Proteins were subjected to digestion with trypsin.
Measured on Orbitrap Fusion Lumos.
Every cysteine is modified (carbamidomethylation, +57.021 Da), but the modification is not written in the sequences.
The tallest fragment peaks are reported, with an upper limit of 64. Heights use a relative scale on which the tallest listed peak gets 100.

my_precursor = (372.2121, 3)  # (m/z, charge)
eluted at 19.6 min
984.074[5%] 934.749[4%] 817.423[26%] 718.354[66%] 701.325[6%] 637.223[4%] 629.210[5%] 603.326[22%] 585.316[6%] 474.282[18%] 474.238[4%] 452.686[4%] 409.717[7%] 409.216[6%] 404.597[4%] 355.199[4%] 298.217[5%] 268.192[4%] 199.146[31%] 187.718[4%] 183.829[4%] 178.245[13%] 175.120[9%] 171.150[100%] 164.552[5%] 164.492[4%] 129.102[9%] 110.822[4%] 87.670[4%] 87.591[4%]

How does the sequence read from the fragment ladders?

Precursor at m/z 372.2121 and 3+, hence neutral mass 1113.614 Da.

y series | from C-terminus | start H2O + H+ (19.018):
y1 175.120: +156.102 = R
y(n) 474.282: +299.162 = a gap that could be L/I + W
y(n) 603.326: +129.044 = E
y(n) 718.354: +115.028 = D
y(n) 817.423: +99.069 = V
Interval from the last y ion to the full peptide (MH+): 297.20 = a gap (residues unknown)

Beginning at a proton (1.007), read the b ions from the N-terminus:
b2 199.146: +198.139 = a mass that would fit V + V
b3 298.217: +99.071 = V

So far the sequence reads [198.139]VVDE[299.162]R, with masses in place of the unread parts.

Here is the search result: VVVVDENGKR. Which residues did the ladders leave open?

VV weighs 198.137, for the gap of 198.139.
NGK weighs 299.159, for the gap of 299.162.
Whole peptide: calculated 1113.614 Da, measured 1113.614.

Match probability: 99%
What each peak is:
y1 175.120
y4 474.282
y5 603.326
y6 718.354
y7 817.423
y7^2+ 409.216
b2 199.146
b3 298.217
y5-H2O 585.316
y6-NH3 701.325
a2 171.150